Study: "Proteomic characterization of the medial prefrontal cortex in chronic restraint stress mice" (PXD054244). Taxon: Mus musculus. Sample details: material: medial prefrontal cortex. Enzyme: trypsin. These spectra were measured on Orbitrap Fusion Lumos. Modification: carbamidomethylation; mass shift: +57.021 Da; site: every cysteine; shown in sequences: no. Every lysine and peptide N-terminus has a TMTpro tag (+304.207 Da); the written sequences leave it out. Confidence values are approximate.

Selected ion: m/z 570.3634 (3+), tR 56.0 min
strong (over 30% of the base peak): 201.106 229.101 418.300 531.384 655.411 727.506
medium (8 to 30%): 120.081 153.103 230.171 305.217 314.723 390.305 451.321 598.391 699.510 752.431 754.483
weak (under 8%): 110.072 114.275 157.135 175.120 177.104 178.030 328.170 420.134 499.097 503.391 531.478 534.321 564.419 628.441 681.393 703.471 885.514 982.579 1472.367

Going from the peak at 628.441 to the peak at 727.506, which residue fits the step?
The spacing comes out at 99.065. That corresponds to valine (V), residue mass 99.068.

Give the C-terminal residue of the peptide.
Lysine, i.e. K.

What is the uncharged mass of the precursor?
1708.068 Da, where the mass equals 3 times (m/z − 1.00728).

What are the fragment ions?
451.321 y1 +K, 598.391 y2 +F, 655.411 y3 +G, 754.483 y4 +V, 885.514 y5 +M, 982.579 y6 +P, 418.300 b1 +L, 531.384 b2 +I, 628.441 b3 +P, 727.506 b4 +V, 390.305 a1, 503.391 a2, 699.510 a4, 201.106 int(PM-CO), 229.101 int(PM), 328.170 int(VPM), 120.081 imm F, 305.217 intact tag

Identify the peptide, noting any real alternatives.
* LIPVPMVGFK, very high, 99%